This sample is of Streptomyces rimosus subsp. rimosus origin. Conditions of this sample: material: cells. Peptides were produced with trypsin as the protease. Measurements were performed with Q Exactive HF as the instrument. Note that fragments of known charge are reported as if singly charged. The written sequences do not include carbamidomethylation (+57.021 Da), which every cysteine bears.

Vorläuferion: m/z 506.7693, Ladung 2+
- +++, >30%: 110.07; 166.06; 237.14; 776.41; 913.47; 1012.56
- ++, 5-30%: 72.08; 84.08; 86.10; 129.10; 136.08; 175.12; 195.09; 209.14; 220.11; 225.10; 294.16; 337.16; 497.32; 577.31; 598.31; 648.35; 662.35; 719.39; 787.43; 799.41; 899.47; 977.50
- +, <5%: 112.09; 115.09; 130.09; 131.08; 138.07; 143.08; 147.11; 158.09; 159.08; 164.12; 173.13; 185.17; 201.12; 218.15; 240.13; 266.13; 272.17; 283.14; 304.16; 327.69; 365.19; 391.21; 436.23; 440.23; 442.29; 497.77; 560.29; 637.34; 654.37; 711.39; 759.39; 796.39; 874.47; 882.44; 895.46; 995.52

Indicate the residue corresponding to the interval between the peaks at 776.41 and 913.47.
It works out to 137.06, which fits histidine (H) (residue mass 137.06).

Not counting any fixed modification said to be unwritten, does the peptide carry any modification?
None to report.

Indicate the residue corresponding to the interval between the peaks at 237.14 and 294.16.
The gap amounts to 57.02; the matching residue is glycine (G) at residue mass 57.02.

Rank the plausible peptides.
VHGAAPAAYR
Assignment confidence: 99%
Alternative assignments: none close

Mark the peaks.
72.08 immonium V; 110.07 immonium H; 112.09 immonium R-NH3; 115.09 int. AA-CO; 136.08 immonium Y; 143.08 int. AA; 158.09 y1-NH3; 175.12 y1; 195.09 int. HG; 209.14 a2; 237.14 b2; 240.13 int. AAP; 266.13 int. HGA; 294.16 b3; 337.16 int. HGAA; 365.19 b4; 436.23 b5; 560.29 y5-NH3; 577.31 y5; 648.35 y6; 719.39 y7; 759.39 y8-NH3; 776.41 y8; 913.47 y9

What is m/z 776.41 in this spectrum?
m/z 776.41 is identified as y8, representing the last 8 residues (GAAPAAYR), charge 1+.

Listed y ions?
y1, y5, y6, y7, y8 and y9.

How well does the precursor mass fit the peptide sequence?
Theory gives m/z 506.7698; the error is then -1.0 ppm.